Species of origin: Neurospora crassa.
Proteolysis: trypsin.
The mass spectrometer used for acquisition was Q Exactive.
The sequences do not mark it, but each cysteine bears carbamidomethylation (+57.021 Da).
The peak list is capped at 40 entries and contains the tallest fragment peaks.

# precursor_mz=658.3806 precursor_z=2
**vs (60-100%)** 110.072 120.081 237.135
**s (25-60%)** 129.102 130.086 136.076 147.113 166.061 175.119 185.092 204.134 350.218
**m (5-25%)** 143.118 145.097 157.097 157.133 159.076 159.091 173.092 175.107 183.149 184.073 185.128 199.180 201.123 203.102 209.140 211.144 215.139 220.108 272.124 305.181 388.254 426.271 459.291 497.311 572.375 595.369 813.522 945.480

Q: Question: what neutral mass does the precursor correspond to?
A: A neutral mass of 1314.747 Da follows from (m/z − 1.00728) × 2.

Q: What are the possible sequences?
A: TTSAAAAAVLAALGK (prob. 0.99)

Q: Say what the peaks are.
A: y1 +K = 147.113, y2 +G = 204.134, y4 +AL = 388.254, y5 +A = 459.291, y6 +L = 572.375, y9 +AAV = 813.522, b2 +TT = 203.102, y1-H2O = 129.102, y1-NH3 = 130.086, b2-H2O = 185.092, b3-H2O = 272.124, a2 = 175.107

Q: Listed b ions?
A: b2.

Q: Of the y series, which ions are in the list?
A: y1, y2, y4, y5, y6 and y9.